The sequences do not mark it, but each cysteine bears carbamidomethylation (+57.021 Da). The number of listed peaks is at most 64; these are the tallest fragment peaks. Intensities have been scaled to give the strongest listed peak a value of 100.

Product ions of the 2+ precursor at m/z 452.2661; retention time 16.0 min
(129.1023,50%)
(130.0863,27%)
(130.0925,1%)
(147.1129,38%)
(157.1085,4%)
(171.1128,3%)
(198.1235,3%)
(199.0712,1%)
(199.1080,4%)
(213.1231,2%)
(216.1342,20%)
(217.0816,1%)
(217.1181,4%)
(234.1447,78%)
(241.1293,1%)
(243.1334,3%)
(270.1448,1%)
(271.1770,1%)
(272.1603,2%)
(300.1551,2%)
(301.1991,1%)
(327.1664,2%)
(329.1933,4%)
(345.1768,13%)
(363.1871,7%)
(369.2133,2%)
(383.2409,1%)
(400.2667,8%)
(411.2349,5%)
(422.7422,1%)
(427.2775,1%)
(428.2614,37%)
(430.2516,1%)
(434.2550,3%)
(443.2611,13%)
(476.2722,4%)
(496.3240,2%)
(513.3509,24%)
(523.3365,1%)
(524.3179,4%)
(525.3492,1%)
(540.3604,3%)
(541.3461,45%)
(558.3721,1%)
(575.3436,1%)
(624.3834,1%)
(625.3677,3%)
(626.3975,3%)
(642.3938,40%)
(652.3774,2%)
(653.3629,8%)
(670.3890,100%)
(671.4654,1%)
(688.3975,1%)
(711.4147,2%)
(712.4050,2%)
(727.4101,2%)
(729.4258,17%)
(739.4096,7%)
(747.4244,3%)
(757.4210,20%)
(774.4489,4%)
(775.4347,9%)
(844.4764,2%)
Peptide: RTAVIESK, near certain
Mods: none
Elemental formula: C38H70N12O13
Theoretical neutral mass: 902.5185 Da
Error: -1.0 ppm
Intensity explained: 90%
Cleavages seen: 6 of 7
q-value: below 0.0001
Species: Trichoplusia ni
Neutral mass: 902.518 Da
Fragment ions: y1-H2O+ 129.1023, y1-NH3+ 130.0863, y1+ 147.1129, AV internal 171.1128, ES-H2O internal 199.0712, y2-H2O+ 216.1342, ES internal 217.0816, y2-NH3+ 217.1181, y2+ 234.1447, b2-NH3+ 241.1293, IE internal 243.1334, b5++ 271.1770, TAV internal 272.1603, a3+ 301.1991, b3+ 329.1933, y3-H2O+ 345.1768, y3+ 363.1871, a4+ 400.2667, b4-NH3+ 411.2349, b4+ 428.2614, precursor-H2O++ 443.2611, y4+ 476.2722, a5+ 513.3509, b5-H2O+ 523.3365, b5-NH3+ 524.3179, b5+ 541.3461, y5+ 575.3436, a6+ 642.3938, b6-H2O+ 652.3774, b6-NH3+ 653.3629, b6+ 670.3890, a7+ 729.4258, b7-H2O+ 739.4096, y7+ 747.4244, b7+ 757.4210

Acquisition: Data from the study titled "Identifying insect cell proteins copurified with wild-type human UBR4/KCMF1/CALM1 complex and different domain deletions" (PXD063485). The sample originates from Trichoplusia ni. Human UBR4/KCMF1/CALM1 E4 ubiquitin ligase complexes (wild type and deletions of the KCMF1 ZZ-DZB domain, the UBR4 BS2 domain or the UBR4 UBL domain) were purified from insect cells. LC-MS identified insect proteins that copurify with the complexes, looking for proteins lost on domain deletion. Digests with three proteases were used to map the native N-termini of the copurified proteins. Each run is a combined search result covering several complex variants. Conditions of this sample: strain: High Five cells; material: purified recombinant human UBR4/KCMF1/CALM1 complex with copurified insect proteins; extract: HisTrap affinity and size-exclusion purification. The enzyme used for digestion was trypsin. The spectra come from Orbitrap Exploris 480, and fragmentation was by HCD.